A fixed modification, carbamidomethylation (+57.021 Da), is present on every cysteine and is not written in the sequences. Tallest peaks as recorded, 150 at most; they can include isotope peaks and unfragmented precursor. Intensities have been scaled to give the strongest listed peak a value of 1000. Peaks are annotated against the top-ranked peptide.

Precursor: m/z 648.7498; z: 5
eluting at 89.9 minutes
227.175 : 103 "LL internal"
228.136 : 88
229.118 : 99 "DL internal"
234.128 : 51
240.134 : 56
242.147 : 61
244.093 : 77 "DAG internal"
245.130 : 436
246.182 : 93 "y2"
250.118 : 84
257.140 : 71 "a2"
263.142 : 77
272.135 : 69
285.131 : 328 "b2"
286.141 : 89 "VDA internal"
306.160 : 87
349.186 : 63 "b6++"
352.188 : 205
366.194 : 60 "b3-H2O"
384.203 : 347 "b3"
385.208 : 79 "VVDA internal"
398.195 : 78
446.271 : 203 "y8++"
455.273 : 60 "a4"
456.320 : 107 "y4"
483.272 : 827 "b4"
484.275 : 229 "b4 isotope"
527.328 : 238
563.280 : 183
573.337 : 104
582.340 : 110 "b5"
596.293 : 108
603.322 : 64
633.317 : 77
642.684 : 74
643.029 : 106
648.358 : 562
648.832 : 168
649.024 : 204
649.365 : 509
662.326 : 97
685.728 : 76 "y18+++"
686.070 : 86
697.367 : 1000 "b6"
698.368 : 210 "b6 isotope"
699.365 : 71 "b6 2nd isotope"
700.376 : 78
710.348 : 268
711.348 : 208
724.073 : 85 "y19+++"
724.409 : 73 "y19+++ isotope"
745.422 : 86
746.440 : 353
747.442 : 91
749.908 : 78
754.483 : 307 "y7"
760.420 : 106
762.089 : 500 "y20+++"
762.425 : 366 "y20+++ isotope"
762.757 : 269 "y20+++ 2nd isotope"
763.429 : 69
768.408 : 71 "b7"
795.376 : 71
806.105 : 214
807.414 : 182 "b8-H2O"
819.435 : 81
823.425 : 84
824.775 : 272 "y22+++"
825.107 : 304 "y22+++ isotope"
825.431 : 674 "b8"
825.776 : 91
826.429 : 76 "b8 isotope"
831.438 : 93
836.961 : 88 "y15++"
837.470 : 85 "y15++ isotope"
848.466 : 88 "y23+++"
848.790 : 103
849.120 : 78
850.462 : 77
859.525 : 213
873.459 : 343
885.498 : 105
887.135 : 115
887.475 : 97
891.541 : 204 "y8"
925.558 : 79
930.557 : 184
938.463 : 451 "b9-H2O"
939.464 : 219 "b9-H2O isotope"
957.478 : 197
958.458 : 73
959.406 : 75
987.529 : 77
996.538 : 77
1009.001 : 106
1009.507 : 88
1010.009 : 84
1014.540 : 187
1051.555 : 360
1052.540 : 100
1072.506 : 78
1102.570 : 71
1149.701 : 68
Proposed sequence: HFVVVDAGMNDLLRPALYEAHHGLQPLVK, secure
Chemical formula: C148H231N41O39S | Theoretical neutral mass: 3238.7074 Da | From protein: Diaminopimelate decarboxylase (lysA, Q1CZV7) | Location: 299-327 | Species: Myxococcus xanthus | Precursor neutral mass: 3238.713 Da

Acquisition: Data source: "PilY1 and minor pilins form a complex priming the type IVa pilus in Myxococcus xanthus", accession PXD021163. The origin of the sample is Myxococcus xanthus DK 1622. Sample details: strain: DK1622 derivative. The digest was prepared with trypsin. Note that the instrument was Q Exactive.